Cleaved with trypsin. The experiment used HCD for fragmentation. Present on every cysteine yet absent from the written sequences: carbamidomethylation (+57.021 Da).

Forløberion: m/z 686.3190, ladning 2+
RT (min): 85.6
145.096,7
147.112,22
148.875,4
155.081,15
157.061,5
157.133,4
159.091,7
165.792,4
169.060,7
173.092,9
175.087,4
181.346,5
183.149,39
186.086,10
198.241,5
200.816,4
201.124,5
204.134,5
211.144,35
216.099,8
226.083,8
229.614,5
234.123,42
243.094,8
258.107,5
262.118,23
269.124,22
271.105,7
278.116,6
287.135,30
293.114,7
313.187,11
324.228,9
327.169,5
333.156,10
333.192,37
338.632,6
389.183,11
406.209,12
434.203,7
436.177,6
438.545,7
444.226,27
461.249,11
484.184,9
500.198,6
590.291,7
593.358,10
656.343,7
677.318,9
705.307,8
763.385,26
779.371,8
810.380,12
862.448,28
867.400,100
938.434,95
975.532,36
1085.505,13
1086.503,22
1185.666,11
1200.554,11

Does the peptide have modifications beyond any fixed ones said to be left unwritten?
Negative.

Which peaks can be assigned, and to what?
{"a2": 145.10, "y1": 147.11, "b2-H2O": 155.08, "imm. W": 159.09, "b2": 173.09, "internal AGG": 186.09, "internal TN": 216.10, "internal NF-CO": 234.12, "internal EQ": 258.11, "internal NF": 262.12, "b3-H2O": 269.12, "internal GGY": 278.12, "b3": 287.14, "internal YE": 293.11, "internal NFA": 333.16, "y2": 333.19, "a4": 406.21, "b4": 434.20, "y3-NH3": 444.23, "y3": 461.25, "y4": 590.29, "precursor-H2O++": 677.32, "y6": 810.38, "y7": 867.40, "y8": 938.43, "y9": 1085.51}

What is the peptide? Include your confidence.
  ATNFAGGYEQWK [99%]

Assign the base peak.
m/z 867.400 is labelled y7, which refers to the last 7 residues (GGYEQWK), charge 1+.

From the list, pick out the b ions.
b2, b3 and b4.

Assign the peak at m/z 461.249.
Assignment for m/z 461.249: y3, i.e. the last 3 residues (QWK), charge 1+.